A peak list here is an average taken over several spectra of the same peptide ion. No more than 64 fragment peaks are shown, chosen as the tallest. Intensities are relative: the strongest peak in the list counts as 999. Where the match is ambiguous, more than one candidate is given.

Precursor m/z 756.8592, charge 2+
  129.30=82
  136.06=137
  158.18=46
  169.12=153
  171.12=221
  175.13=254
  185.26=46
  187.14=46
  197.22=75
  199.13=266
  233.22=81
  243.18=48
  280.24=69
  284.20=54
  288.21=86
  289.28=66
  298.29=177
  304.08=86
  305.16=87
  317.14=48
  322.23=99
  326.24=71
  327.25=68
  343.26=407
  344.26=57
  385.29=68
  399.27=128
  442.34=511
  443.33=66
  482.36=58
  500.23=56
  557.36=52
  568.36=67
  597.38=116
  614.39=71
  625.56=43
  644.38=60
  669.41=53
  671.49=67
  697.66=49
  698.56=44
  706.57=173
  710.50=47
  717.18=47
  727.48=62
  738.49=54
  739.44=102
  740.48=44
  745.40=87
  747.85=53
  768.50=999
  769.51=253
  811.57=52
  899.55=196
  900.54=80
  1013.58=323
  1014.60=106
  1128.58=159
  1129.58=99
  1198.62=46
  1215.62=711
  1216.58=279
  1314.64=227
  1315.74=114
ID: TPVSDNMPNDVPAR, very high
Formula: C62H101N19O23S
Intensity explained: 76%
Backbone bonds with an ion: 12 of 13
Peak identities:
158.18: y1-NH3
171.12: a2
175.13: y1
199.13: b2
280.24: b3-H2O
298.29: b3
326.24: y3-NH3
343.26: y3
385.29: b4
442.34: y4
443.33: y4 M+1
482.36: b5-H2O
500.23: b5
557.36: y5
597.38: b6-NH3
614.39: b6
671.49: y6
706.57: y13++
727.48: b7-H2O
745.40: b7
747.85: precursor-H2O++
768.50: y7
769.51: y7 M+1
899.55: y8
900.54: y8 M+1
1013.58: y9
1014.60: y9 M+1
1128.58: y10
1129.58: y10 M+1
1198.62: y11-NH3
1215.62: y11
1216.58: y11 M+1
1314.64: y12
1315.74: y12 M+1

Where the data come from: The analysed material came from Zea mays. MS2 fragmentation method: HCD. The fragment scans are low resolution (about ±0.5 m/z).